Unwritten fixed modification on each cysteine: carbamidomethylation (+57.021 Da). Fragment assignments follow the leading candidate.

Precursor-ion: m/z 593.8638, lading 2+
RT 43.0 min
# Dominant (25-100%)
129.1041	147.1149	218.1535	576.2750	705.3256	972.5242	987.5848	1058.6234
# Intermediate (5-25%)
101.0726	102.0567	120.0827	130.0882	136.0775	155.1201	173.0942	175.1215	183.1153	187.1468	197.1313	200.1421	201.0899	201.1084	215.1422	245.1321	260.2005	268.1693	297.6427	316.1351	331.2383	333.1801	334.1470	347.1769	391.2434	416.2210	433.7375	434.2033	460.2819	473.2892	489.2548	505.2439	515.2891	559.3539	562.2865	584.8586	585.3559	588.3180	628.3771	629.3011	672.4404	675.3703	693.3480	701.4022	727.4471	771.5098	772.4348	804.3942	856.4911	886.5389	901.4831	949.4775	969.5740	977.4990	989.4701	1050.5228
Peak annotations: y1 = 147.1149, y2 = 218.1535, y3 = 331.2383, y4 = 460.2819, y5 = 559.3539, y6 = 672.4404, y7 = 771.5098, y8 = 886.5389, y9 = 987.5848, y10 = 1058.6234, b2 = 200.1421, b4 = 416.2210, b5 = 515.2891, b6 = 628.3771, b7 = 727.4471, b8 = 856.4911, b9 = 969.5740, y1-H2O = 129.1041, y1-NH3 = 130.0882, b2-NH3 = 183.1153, precursor-H2O++ = 584.8586, precursor-NH3++ = 585.3559, immonium E = 102.0567
Proposed peptide: KATDVIVEIAK, 0.99
Formula: C53H95N13O17 | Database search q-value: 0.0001 | Protein's organism: Carnobacterium maltaromaticum
Looks chimeric with: LTAEAIDAGGIR (2+, m/z 593.83): y1 = 175.1215, b2 = 215.1422, y5 = 473.2892, y6 = 588.3180, y7 = 701.4022, y9 = 901.4831, y10 = 972.5242

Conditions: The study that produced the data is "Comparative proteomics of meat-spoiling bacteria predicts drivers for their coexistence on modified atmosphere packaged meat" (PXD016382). Digest: trypsin. The measurements used Q Exactive HF-X as the mass spectrometer and HCD for fragmentation.